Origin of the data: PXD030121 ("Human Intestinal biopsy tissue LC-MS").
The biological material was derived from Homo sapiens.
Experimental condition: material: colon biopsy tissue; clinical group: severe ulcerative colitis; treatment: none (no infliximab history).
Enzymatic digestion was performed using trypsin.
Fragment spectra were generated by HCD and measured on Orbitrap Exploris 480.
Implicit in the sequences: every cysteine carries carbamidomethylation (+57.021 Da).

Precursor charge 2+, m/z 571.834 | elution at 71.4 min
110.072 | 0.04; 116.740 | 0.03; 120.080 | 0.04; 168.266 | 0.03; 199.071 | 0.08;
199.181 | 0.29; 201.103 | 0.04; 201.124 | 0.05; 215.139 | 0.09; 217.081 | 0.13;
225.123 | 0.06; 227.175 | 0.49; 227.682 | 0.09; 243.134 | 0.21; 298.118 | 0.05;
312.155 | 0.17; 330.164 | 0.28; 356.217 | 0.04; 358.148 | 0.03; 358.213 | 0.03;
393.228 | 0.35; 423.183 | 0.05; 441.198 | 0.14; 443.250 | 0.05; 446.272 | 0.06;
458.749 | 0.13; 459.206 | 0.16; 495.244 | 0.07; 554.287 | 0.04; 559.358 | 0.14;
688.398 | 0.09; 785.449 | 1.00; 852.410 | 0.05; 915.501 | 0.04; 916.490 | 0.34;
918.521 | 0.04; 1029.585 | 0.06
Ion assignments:
785.449 y7
227.175 b2
393.228 y7++
916.490 y8
199.181 a2
243.134 EL internal
559.358 y5
458.749 y8++
215.139 EL-CO internal
688.398 y6
446.272 y4
225.123 EL-H2O internal
201.124 SL internal
358.213 b3
Assignment: ILMPELASLR (very high)
PTMs: none
Theoretical neutral mass: 1141.6529 Da
Share of listed intensity explained: 66%
Bond coverage: 5 of 9
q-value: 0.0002
Source protein: 1-phosphatidylinositol 4,5-bisphosphate phosphodiesterase beta-2 (PLCB2, Q00722)
Position in protein: 743-752
Neutral mass: 1141.653 Da
Residues the ladder does not order: A7-R10